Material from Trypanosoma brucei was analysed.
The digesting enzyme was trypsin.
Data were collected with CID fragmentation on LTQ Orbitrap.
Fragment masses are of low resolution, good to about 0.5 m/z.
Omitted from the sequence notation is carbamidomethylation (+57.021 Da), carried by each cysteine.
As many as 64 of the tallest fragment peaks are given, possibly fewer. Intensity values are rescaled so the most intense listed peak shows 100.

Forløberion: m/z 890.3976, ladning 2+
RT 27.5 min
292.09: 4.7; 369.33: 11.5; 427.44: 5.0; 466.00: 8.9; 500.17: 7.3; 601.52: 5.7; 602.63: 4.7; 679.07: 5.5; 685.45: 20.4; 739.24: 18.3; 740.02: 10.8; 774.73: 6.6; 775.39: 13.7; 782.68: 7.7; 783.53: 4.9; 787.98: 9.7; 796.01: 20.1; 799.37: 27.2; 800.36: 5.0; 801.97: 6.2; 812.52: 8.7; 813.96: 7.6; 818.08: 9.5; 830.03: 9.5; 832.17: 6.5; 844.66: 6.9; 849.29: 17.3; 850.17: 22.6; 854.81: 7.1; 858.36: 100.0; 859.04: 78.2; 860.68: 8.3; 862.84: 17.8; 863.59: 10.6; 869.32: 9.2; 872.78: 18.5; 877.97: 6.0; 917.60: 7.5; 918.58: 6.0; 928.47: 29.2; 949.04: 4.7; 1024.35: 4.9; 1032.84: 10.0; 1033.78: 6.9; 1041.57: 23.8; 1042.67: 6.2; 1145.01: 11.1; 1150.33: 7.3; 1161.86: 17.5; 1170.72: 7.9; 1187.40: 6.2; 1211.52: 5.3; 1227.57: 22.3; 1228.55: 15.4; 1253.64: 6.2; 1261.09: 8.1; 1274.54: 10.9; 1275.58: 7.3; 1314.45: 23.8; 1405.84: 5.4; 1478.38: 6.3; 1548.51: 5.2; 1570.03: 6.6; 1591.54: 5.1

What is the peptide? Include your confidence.
[+42.0106]-M[+15.9949]IYSGEIENGQMHGR [confident]

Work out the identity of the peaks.
y3	369.33
y4	500.17
y6	685.45
y7	799.37
y8	928.47
y9	1041.57
y10	1170.72
y11	1227.57
y12	1314.45
y14++	796.01
b3	466.00
b6	739.24
b13	1548.51
y7 iso1	800.36
y9 iso1	1042.67
y11 iso1	1228.55